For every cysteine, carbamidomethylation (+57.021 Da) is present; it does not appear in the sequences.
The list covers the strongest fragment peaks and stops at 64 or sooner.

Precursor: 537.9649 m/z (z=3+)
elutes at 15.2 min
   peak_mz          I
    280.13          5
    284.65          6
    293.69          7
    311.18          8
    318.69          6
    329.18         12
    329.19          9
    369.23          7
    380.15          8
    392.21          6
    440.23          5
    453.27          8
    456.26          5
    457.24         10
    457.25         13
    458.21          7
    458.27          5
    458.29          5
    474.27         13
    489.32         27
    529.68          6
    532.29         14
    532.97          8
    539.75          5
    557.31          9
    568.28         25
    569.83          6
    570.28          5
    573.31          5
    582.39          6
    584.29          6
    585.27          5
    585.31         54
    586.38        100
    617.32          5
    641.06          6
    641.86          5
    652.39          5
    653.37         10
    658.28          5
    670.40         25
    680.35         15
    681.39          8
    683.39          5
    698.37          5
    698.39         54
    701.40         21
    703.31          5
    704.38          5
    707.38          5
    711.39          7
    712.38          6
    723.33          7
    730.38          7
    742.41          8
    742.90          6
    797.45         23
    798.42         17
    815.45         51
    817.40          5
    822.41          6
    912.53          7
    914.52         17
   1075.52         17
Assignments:
489.32: y4
586.38: y5 +P
293.69: y5^2+
701.40: y6 +D
815.45: y7 +N
914.52: y8 +V
742.41: y13^2+
329.18: b3 +KAE
457.24: b4 +Q
585.31: b5 +Q
698.39: b6 +L
797.45: b7 +V
456.26: b8^2+ +N
683.39: y6-18
798.42: y7-17
569.83: y10-17^2+
698.37: y12-17^2+
311.18: b3-18
568.28: b5-17
284.65: b5-17^2+
670.40: a6
532.29: p-17^3+
Putative peptide: KAEQQLVNDPSRVK
Probability correct: 0.99
PTMs: none
Elemental formula: C68H118N22O23
Calculated mass: 1610.8740 Da
Precursor mass error: -0.7 ppm
Bond coverage: 9 of 13
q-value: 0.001

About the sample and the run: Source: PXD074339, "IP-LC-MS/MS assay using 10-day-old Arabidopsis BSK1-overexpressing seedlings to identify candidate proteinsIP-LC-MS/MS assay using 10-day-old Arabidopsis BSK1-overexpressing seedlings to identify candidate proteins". Organism(s): Arabidopsis thaliana. Sample conditions: material: seedlings; time: 10 days; extract: anti-GFP immunoprecipitation. Proteolytic enzyme: trypsin. The instrument was timsTOF Pro, and the fragmentation method was CID.